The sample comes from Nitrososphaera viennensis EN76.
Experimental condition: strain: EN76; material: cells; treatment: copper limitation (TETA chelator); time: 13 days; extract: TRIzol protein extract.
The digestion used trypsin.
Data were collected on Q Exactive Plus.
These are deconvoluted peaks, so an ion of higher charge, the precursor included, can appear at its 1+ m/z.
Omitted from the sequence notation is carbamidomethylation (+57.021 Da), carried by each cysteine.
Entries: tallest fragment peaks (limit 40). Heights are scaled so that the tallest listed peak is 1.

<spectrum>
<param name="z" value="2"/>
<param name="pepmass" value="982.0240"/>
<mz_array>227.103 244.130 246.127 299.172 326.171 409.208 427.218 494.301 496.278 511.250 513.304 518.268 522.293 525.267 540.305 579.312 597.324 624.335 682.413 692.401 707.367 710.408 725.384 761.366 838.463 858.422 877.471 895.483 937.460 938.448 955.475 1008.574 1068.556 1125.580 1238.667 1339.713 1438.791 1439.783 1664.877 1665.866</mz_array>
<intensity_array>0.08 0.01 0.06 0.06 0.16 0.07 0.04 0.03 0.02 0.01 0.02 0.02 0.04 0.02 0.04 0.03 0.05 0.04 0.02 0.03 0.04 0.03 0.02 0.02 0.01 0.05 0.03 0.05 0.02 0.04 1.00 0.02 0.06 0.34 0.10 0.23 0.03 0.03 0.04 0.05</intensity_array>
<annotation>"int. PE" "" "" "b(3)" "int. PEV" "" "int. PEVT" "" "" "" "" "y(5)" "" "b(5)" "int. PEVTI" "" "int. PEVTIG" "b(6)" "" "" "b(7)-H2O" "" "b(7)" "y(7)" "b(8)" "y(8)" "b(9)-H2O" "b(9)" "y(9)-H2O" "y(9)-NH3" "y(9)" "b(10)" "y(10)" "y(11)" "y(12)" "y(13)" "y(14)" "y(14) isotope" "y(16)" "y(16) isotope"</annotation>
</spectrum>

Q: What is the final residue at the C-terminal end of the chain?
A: R = arginine.

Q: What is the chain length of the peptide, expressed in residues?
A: It has 19 residues.

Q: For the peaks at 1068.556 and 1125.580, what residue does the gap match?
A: The separation is 57.024, consistent with glycine (G) at residue mass 57.021.

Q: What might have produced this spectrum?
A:
1. IGQPEVTIGIPPGWGGTQR (99%)